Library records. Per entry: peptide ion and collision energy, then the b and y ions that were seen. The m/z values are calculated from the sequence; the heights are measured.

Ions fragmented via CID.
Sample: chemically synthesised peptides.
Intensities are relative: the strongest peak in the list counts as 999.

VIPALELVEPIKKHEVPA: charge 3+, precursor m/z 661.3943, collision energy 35
187.108	1	y2
213.160	25	b2
286.176	1	y3
310.213	1	b3
381.250	2	b4
415.219	1	y4
461.279	1	y8++
494.334	4	b5
509.806	7	y9++
552.278	3	y5
574.327	13	y10++
623.376	18	b6
623.861	15	y11++
680.373	10	y6
680.403	10	y12++
715.953	2	b13++
736.460	6	b7
744.925	28	y13++
784.482	2	b14++
801.467	28	y14++
835.529	9	b8
836.985	10	y15++
849.003	9	b15++
885.512	999	y16++
898.538	74	b16++
921.552	1	y8
947.064	5	b17++
964.571	2	b9
1018.604	1	y9
1061.624	1	b10
1147.647	1	y10
1174.708	1	b11
1302.803	1	b12

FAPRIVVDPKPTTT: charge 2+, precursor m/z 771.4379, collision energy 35
219.113	1	b2
221.113	1	y2
322.161	1	y3
380.198	1	y7++
392.247	1	b7++
419.214	139	y4
472.267	3	b4
479.266	1	y9++
498.287	2	b9++
547.309	6	y5
562.335	1	b10++
585.351	4	b5
610.861	6	b11++
644.361	759	y6
661.385	5	b12++
662.385	16	y12++
684.419	12	b6
697.904	3	y13++
711.909	14	b13++
759.388	5	y7
783.488	36	b7
858.457	3	y8
898.515	999	b8
957.525	2	y9
995.567	3	b9
1070.609	1	y10
1123.662	87	b10
1220.715	1	b11
1226.710	1	y11
1321.763	1	b12
1323.763	2	y12
1422.810	1	b13

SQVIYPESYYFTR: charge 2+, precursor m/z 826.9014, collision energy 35
276.167	6	y2
315.166	140	b3
418.701	1	y6++
423.235	19	y3
428.250	128	b4
483.222	1	y7++
531.748	13	y8++
586.298	37	y4
591.314	280	b5
613.280	22	y9++
669.822	2	y10++
688.366	8	b6
719.356	60	y11++
749.362	20	y5
836.394	24	y6
904.441	13	b8
965.436	12	y7
1062.489	999	y8
1067.504	18	b9
1225.552	480	y9
1230.568	13	b10
1338.636	158	y10
1377.636	7	b11
1437.705	53	y11
1478.684	6	b12

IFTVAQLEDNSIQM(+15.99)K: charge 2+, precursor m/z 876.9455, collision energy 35
261.160	27	b2
294.148	77	y2
362.207	42	b3
422.207	251	y3
426.200	15	y7++
461.276	68	b4
532.313	102	b5
535.291	93	y4
547.263	53	y9++
611.293	67	y10++
622.323	351	y5
646.811	71	y11++
660.372	155	b6
696.345	119	y12++
736.366	197	y6
746.869	269	y13++
773.456	276	b7
820.403	130	y14++
851.393	999	y7
902.498	205	b8
980.435	849	y8
1017.525	84	b9
1093.519	450	y9
1131.568	204	b10
1218.600	92	b11
1221.578	331	y10
1292.615	457	y11
1331.684	236	b12
1391.683	50	y12
1459.743	114	b13
1492.731	35	y13
1606.778	100	b14

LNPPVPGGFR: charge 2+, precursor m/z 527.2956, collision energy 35
175.119	1	y1
228.134	32	b2
267.145	1	y5++
322.187	1	y2
325.187	5	b3
365.206	1	y7++
379.209	1	y3
413.732	999	y8++
422.240	1	b4
436.230	1	y4
470.754	7	y9++
521.308	6	b5
533.283	24	y5
618.361	1	b6
632.352	2	y6
675.382	1	b7
729.404	23	y7
732.404	1	b8
826.457	80	y8
879.472	1	b9
940.500	1	y9

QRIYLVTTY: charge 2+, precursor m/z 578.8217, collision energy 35
182.081	71	y1
281.161	1	b4++
283.129	250	y2
285.167	19	b2
384.177	409	y3
387.237	30	b6++
398.251	44	b3
437.761	61	b7++
483.245	84	y4
488.285	193	b8++
561.314	416	b4
596.329	35	y5
674.398	186	b5
759.392	17	y6
773.467	999	b6
872.476	15	y7
874.515	363	b7
975.562	153	b8
1028.578	1	y8

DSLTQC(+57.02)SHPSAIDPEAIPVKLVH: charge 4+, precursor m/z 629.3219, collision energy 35
199.136	6	y5+++
203.066	15	b2
255.145	5	y2
269.181	7	y7+++
292.860	2	y8+++
298.200	68	y5++
316.150	15	b3
335.875	2	y9+++
346.726	51	y6++
368.225	4	y10+++
368.229	4	y3
403.268	6	y7++
406.568	12	y11+++
417.198	47	b4
438.787	22	y8++
444.262	4	y12+++
465.193	5	b8++
496.324	9	y4
503.308	8	y9++
513.719	11	b9++
529.303	64	y15+++
545.257	16	b5
551.835	86	y10++
557.235	23	b10++
595.393	33	y5
604.000	133	y17+++
609.348	61	y11++
649.296	10	b12++
657.344	165	y18+++
665.890	11	y12++
692.445	85	y6
700.030	476	y19+++
701.409	15	y13++
705.287	26	b6
716.353	26	b20+++
733.712	999	y20+++
755.336	25	b14++
771.407	231	y21+++
792.319	22	b7
793.451	52	y15++
800.418	29	y22+++
819.857	23	b15++
855.375	29	b16++
861.981	44	y16++
876.567	10	y8
905.497	32	y17++
911.917	10	b17++
929.378	11	b8
960.444	1	b18++
985.512	6	y18++
1005.609	2	y9
1074.026	4	b20++
1102.662	27	y10
1113.463	3	b10
1130.568	2	b21++
1156.607	1	y21++
1184.500	1	b11
1200.123	1	y22++
1217.689	1	y11
1297.584	2	b12
1330.773	1	y12
1412.611	1	b13

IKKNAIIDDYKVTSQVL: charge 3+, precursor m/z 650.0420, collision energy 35
231.170	56	y2
242.186	23	b2
278.184	4	b5++
334.726	21	b6++
359.229	13	y3
370.281	14	b3
391.268	28	b7++
446.261	34	y4
448.782	39	b8++
469.271	35	y8++
484.324	19	b4
506.295	69	b9++
526.785	142	y9++
547.309	47	y5
555.361	66	b5
584.298	568	y10++
587.827	170	b10++
640.840	592	y11++
646.377	1	y6
668.445	35	b6
697.382	19	y12++
701.409	82	b12++
751.932	207	b13++
774.472	32	y7
781.529	31	b7
789.922	31	y14++
795.448	52	b14++
859.478	999	b15++
896.556	31	b8
909.012	345	b16++
937.535	26	y8
1011.583	26	b9
1052.562	33	y9
1167.589	20	y10
1174.647	4	b10
1280.673	4	y11
1302.742	1	b11

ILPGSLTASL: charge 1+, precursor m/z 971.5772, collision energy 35
290.171	1	y3
324.228	1	b3
381.250	4	b4
468.282	19	b5
504.303	6	y5
581.366	54	b6
591.335	4	y6
648.356	7	y7
682.413	40	b7
745.409	999	y8
753.451	197	b8
840.483	191	b9
858.493	28	y9

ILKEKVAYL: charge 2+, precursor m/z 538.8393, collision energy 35
227.175	166	b2
295.165	192	y2
297.186	1	y5++
355.270	29	b3
356.242	8	b6++
366.202	21	y3
391.760	8	b7++
425.755	999	y7++
465.271	41	y4
473.292	333	b8++
482.297	517	y8++
484.313	85	b4
593.366	102	y5
612.408	47	b5
711.476	100	b6
722.408	390	y6
782.513	215	b7
850.503	690	y7
945.577	94	b8
963.587	62	y8

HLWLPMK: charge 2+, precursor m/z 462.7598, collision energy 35
147.113	71	y1
251.150	557	b2
278.153	35	y2
324.187	19	b5++
375.206	351	y3
389.707	23	b6++
394.230	9	y6++
437.230	104	b3
488.290	96	y4
550.314	286	b4
647.366	35	b5
674.369	999	y5
778.407	320	b6
787.453	313	y6

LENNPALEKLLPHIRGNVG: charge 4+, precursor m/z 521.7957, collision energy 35
175.108	1	y2
243.134	58	b2
251.477	1	y7+++
289.151	1	y3
308.182	1	y6++
321.523	1	y9+++
346.172	1	y4
357.177	4	b3
359.217	1	y10+++
376.712	3	y7++
401.916	5	y11+++
425.238	21	y8++
444.930	2	y12+++
471.220	15	b4
481.780	16	y9++
482.624	16	y13+++
490.609	22	b13+++
502.273	20	y5
505.269	14	b9++
528.303	1	b14+++
538.322	3	y10++
561.811	5	b10++
568.273	4	b5
576.669	52	y16+++
580.337	13	b15+++
599.344	4	b16+++
602.370	13	y11++
615.357	999	y6
618.353	9	b11++
637.358	19	b17+++
639.310	7	b6
657.697	4	y18+++
666.880	21	b12++
666.891	21	y12++
670.381	31	b18+++
723.433	33	y13++
735.409	5	b13++
752.394	5	b7
752.416	5	y7
758.952	9	y14++
791.951	1	b14++
807.478	130	y15++
849.469	17	y8
864.499	5	y16++
870.002	3	b15++
881.436	1	b8
898.513	1	b16++
921.521	1	y17++
955.534	1	b17++
962.553	2	y9
1009.531	1	b9
1075.637	1	y10
1122.615	1	b10
1203.732	1	y11
1235.699	1	b11
1332.752	1	b12
1332.775	1	y12

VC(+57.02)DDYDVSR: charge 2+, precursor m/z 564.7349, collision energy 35
175.119	9	y1
260.106	200	b2
262.151	69	y2
320.158	2	y5++
361.219	74	y3
375.133	66	b3
435.185	10	y7++
476.246	105	y4
490.160	69	b4
515.201	456	y8++
639.310	117	y5
653.224	32	b5
754.337	169	y6
768.250	49	b6
867.319	74	b7
869.364	999	y7
954.351	5	b8
1029.394	92	y8